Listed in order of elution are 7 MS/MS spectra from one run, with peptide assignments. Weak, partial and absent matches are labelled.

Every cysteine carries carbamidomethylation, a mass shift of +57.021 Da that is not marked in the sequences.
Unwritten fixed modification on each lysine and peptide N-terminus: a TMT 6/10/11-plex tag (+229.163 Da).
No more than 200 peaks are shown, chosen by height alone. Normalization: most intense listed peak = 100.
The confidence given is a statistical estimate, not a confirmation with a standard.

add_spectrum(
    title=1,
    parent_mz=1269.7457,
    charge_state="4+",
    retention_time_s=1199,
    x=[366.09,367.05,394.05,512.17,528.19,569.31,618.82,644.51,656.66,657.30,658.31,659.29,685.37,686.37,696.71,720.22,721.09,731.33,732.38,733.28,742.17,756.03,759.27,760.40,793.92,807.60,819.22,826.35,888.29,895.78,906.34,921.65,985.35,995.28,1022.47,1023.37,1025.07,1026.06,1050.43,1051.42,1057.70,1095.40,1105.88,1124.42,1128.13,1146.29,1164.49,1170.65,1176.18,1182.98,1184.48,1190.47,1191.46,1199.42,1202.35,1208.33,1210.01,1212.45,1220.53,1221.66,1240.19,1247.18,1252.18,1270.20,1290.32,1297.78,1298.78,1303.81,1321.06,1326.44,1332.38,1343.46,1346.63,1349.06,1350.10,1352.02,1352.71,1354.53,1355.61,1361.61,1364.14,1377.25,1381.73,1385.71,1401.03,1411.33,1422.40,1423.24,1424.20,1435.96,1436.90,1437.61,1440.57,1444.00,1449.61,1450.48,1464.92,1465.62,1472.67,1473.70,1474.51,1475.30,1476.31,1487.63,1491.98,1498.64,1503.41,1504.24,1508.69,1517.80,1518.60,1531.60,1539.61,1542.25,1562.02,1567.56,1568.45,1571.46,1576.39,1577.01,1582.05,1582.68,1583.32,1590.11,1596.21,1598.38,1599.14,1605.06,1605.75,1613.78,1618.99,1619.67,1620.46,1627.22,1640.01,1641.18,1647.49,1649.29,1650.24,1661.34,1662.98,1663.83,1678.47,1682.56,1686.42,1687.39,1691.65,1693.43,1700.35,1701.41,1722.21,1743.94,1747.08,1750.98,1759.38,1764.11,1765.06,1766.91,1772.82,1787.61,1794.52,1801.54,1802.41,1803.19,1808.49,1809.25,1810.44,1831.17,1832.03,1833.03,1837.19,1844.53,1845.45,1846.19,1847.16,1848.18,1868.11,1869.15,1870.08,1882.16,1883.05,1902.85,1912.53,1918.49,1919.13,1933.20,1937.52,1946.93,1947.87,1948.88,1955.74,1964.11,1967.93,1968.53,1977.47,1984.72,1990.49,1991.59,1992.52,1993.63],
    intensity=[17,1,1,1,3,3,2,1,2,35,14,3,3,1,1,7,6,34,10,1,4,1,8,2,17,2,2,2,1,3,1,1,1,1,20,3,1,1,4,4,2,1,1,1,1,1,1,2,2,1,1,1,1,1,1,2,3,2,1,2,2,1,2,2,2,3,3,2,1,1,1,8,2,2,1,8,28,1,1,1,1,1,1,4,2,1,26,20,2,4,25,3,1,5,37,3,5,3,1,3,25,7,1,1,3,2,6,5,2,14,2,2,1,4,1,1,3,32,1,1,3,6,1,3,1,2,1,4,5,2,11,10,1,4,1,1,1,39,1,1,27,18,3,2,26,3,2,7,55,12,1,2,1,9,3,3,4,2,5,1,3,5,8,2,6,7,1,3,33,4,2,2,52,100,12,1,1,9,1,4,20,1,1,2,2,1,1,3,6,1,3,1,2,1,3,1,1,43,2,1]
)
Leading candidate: unidentified

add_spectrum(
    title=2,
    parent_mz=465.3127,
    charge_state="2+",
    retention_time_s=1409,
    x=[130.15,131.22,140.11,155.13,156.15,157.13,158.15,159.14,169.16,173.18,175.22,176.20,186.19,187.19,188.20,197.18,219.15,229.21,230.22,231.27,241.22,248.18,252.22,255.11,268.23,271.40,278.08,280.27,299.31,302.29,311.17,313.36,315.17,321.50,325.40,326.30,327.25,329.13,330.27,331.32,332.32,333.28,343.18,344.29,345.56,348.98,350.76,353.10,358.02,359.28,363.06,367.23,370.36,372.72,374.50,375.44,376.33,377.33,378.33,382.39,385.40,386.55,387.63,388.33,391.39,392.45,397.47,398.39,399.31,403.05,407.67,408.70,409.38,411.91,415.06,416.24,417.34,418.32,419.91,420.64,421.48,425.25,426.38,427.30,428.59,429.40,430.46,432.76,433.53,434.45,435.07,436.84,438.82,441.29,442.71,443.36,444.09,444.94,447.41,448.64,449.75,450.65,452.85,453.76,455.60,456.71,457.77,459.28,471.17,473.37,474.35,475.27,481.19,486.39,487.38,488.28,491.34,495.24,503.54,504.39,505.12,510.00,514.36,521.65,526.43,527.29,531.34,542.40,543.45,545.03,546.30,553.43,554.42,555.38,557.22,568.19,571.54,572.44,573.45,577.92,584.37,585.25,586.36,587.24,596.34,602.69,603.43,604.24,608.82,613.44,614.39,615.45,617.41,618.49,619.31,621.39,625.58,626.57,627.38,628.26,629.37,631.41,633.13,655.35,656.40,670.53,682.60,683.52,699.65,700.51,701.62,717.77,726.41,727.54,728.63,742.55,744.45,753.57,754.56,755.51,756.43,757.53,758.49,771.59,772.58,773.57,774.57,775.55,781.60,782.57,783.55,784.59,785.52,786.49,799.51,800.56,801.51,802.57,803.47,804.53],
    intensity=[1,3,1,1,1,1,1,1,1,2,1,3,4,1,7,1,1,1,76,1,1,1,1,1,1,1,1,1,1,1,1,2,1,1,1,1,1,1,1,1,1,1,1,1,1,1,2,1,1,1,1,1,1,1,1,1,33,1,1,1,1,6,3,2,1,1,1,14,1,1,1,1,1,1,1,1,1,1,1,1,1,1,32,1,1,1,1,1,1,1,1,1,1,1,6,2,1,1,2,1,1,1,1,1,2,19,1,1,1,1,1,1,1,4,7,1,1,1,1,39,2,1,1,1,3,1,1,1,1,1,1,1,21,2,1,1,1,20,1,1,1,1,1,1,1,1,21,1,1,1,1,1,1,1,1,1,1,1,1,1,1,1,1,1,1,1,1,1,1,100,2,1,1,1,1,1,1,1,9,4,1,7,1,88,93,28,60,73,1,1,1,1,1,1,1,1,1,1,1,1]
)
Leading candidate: not identified

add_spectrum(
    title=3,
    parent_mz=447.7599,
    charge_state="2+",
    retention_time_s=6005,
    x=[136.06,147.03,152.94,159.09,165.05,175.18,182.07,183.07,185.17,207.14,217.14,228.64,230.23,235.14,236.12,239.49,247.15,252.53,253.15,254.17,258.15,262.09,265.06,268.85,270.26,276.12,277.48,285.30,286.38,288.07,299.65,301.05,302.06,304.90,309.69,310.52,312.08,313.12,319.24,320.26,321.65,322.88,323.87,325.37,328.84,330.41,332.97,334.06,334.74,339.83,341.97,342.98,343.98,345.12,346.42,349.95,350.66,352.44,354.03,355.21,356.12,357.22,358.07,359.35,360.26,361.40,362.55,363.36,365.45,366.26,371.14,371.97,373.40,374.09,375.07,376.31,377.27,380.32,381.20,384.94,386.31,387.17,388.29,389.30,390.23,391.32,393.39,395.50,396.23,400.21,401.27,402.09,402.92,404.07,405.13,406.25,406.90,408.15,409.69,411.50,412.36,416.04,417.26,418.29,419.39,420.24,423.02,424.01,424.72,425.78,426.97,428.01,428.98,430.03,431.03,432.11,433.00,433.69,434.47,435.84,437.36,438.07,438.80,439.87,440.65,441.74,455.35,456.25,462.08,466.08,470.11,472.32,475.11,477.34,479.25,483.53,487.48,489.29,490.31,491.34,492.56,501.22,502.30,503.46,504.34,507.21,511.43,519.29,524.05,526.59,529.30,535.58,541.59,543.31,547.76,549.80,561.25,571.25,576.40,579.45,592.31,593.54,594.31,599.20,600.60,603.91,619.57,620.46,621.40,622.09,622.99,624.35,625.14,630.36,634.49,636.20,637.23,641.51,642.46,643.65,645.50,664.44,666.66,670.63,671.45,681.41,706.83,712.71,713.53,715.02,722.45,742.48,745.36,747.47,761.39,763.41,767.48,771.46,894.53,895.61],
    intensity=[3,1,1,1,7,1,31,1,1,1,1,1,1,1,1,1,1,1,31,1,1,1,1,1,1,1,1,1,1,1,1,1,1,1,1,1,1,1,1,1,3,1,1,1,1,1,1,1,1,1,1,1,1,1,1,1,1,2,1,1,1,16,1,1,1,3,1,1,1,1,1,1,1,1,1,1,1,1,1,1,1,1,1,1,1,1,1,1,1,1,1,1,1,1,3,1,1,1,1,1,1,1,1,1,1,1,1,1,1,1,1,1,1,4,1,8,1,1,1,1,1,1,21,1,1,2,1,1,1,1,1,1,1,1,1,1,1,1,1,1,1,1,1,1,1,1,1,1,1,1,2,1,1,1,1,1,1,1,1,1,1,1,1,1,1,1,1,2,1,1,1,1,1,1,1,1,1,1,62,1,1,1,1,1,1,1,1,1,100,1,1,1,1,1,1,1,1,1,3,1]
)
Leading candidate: no peptide assigned

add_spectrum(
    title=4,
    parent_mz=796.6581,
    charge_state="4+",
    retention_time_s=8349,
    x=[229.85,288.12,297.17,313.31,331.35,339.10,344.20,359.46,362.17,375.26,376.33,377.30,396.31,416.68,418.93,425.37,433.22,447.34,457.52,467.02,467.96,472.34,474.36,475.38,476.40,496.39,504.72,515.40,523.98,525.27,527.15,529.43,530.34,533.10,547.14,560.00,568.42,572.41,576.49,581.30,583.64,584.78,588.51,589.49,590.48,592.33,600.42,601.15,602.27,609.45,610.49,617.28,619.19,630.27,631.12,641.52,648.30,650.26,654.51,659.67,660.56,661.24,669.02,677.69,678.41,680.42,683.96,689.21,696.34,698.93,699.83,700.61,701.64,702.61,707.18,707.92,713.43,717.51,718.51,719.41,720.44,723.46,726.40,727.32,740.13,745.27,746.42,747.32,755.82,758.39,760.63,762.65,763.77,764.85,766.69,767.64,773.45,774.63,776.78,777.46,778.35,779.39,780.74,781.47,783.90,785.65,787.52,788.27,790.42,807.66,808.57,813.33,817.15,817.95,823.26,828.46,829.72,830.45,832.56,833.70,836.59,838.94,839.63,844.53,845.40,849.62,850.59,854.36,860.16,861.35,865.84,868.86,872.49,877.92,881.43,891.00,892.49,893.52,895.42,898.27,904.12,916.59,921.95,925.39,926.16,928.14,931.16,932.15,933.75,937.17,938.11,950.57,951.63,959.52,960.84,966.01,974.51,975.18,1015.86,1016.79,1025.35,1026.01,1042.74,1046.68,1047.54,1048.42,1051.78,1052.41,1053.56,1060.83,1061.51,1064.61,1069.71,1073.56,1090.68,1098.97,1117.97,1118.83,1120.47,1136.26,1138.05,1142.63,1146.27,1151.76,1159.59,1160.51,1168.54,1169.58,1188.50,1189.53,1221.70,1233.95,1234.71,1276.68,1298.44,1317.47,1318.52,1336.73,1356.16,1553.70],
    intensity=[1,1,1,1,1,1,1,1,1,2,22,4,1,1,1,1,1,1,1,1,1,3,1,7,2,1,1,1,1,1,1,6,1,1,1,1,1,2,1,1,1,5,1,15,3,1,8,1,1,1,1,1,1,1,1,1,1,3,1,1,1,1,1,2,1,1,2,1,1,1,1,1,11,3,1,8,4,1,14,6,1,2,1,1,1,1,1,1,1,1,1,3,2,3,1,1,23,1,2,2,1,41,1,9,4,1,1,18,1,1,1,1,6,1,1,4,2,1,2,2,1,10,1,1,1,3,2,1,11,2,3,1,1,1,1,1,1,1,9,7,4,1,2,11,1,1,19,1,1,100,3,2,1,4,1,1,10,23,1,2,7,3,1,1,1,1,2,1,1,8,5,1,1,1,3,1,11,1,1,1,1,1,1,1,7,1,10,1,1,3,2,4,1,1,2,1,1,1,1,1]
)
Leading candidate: DGQM(+15.99)LPGEDEPLHALVTANTMENVK (0.99)
Intensity explained: 49%
Matched peaks:
- 937.17: b24+++
- 779.39: b20+++
- 773.45: b5-NH3+
- 376.33: y1+
- 589.49: y3+
- 718.51: y4+
- 1117.97: b19++
- 925.39: b15++ or y15-H2O++
- 1168.54: b20++
- 974.51: b16++
- 707.92: b11++
- 1060.83: b18++
- 475.38: y2+
- 1025.35: b17++
- 719.41: y4+ 13C
- 1233.95: b21++
- 377.30: y1+ 13C
- 849.62: y5+
- 590.48: y3+ 13C
- 572.41: y3-NH3+
- 832.56: y5-NH3+
- 950.57: y6+
- 850.59: y5+ 13C
- 476.40: y2+ 13C
- 951.63: y6+ 13C
- 774.63: b5-NH3+ 13C

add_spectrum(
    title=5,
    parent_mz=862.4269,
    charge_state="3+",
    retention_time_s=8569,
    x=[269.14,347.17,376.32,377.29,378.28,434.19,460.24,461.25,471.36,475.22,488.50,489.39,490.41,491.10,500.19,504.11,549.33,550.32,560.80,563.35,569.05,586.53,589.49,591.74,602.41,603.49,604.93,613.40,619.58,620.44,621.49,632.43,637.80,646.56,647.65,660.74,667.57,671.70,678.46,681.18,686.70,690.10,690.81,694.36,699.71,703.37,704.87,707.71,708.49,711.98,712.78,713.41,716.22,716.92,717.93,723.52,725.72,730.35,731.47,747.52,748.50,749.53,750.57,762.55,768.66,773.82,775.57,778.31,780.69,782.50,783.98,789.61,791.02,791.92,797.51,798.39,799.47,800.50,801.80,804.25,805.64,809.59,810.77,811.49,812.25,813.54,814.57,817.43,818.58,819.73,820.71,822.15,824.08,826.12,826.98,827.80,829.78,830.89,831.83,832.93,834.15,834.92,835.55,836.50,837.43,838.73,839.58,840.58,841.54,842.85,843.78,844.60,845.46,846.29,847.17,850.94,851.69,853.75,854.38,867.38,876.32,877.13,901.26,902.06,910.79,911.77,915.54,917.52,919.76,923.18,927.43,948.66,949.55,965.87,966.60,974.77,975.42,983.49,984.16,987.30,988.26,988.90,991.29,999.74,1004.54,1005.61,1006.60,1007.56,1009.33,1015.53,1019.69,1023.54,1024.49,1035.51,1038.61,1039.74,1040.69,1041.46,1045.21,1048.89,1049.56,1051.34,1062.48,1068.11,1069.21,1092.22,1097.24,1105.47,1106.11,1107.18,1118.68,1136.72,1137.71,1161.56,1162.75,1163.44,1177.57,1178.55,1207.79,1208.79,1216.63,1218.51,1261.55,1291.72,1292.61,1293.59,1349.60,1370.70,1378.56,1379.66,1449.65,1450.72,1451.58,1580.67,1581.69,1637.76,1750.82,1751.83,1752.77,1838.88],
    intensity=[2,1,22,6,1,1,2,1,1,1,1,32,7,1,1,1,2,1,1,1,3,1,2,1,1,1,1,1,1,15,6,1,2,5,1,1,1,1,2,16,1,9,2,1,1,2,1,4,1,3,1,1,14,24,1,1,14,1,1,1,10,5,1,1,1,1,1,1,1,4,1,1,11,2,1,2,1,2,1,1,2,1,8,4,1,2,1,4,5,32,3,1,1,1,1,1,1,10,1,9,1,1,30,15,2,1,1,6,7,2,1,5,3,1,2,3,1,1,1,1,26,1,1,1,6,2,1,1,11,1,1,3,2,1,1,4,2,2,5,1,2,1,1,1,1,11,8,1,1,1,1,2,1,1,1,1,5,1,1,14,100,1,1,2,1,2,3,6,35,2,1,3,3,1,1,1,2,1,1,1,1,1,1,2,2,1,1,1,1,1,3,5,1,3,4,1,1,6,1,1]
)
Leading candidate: unknown

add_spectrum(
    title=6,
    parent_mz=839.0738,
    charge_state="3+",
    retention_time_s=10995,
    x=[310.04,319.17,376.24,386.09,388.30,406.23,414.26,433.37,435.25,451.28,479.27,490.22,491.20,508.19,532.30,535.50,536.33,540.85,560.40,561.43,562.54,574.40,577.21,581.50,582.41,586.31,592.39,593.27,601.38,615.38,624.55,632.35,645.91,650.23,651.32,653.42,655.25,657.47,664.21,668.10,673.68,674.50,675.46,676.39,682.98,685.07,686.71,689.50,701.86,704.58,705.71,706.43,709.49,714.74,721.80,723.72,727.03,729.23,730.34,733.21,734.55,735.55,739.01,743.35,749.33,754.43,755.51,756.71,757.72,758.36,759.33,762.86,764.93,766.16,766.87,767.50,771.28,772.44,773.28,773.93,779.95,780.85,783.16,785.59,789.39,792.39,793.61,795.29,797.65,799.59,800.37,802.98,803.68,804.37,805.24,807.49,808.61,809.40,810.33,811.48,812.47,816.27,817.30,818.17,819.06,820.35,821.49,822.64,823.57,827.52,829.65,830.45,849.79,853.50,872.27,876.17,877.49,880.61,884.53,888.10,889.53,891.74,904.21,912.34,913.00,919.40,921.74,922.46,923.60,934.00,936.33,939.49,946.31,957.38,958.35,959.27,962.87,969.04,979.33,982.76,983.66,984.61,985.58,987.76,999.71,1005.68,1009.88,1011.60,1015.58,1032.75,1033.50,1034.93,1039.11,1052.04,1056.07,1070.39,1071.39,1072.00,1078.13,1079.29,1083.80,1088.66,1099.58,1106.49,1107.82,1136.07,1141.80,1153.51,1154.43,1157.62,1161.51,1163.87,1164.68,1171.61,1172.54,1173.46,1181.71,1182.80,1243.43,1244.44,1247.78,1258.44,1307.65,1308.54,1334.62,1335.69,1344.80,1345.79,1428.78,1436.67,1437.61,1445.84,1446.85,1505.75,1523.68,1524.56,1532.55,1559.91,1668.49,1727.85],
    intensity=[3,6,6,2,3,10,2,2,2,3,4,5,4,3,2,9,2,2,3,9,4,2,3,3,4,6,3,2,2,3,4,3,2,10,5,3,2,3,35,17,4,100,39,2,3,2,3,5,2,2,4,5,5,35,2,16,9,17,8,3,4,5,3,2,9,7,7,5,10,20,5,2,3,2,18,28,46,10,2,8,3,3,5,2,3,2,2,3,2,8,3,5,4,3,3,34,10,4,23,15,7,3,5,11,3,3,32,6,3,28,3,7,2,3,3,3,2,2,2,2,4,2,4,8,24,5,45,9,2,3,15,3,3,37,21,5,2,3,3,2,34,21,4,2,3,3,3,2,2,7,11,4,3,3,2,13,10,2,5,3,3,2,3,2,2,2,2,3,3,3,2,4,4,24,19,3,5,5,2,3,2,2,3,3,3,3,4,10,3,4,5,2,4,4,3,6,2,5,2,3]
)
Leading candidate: LAFLPPDPTYTLM(+15.99)CDESGSR (0.99)
Intensity explained: 41%
Matched peaks:
- 674.50: b4+
- 771.28: b12-H2O++
- 921.74: y16++
- 675.46: b4+ 13C
- 957.38: y8+
- 664.21: b10-H2O++
- 714.74: b11-H2O++
- 983.66: b7+
- 810.33: y7+
- 958.35: y8+ 13C
- 984.61: b7+ 13C
- 766.87: y13++
- 668.10: y11++
- 723.72: b11++
- 811.48: y7+ 13C
- 1070.39: y9+
- 650.23: y6+
- 1071.39: y9+ 13C
- 406.23: y4+
- 561.43: b3+
- 319.17: y3+
- 651.32: y6+ 13C
- 1181.71: b9+
- 562.54: b3+ 13C
- 1344.80: b10+
- 1334.62: y11+
- 632.35: y6-H2O+
- 792.39: y7-H2O+
- 1445.84: b11+
- 414.26: b2+

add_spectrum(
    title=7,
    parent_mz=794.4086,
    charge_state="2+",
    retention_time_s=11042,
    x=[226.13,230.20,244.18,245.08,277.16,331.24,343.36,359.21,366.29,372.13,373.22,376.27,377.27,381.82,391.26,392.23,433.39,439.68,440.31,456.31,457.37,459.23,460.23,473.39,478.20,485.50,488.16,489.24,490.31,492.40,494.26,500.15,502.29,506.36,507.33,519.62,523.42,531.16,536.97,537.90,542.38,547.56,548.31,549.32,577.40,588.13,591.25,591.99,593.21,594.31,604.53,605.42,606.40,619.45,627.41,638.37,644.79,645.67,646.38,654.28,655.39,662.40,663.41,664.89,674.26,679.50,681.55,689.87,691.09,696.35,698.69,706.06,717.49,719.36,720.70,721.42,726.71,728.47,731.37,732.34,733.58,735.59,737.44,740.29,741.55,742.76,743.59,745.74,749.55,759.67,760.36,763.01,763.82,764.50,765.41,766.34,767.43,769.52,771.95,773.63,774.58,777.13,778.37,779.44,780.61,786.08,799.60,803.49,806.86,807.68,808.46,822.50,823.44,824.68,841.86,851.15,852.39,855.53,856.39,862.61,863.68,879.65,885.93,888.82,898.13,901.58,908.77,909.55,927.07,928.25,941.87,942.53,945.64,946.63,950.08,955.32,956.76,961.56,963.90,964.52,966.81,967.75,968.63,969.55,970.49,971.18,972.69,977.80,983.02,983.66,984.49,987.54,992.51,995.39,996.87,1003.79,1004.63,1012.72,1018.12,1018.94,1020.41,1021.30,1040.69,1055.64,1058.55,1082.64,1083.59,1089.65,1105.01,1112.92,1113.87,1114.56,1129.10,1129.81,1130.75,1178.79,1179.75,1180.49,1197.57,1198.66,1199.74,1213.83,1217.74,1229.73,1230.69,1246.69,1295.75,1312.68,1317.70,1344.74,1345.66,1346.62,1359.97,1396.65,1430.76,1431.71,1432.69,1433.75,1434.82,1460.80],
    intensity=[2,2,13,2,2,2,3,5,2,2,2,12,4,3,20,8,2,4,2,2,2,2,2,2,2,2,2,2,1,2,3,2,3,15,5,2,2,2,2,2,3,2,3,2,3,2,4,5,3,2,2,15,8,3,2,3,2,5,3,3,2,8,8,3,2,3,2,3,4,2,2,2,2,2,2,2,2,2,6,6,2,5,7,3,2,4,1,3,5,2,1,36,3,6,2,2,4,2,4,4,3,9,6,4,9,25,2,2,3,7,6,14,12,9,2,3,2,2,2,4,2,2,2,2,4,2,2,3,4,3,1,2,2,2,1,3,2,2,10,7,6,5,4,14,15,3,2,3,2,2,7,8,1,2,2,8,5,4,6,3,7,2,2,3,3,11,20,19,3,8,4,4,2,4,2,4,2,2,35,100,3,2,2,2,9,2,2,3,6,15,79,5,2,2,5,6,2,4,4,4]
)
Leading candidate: no confident match

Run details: Species: Homo sapiens. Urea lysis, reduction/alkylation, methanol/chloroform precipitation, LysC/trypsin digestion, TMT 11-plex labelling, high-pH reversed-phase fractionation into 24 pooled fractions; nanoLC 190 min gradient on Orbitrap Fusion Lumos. The peptides result from digestion with trypsin. The fragmentation method was CID, and the measurements were made on Orbitrap Fusion Lumos. Expect fragment mass errors of up to 0.5 m/z.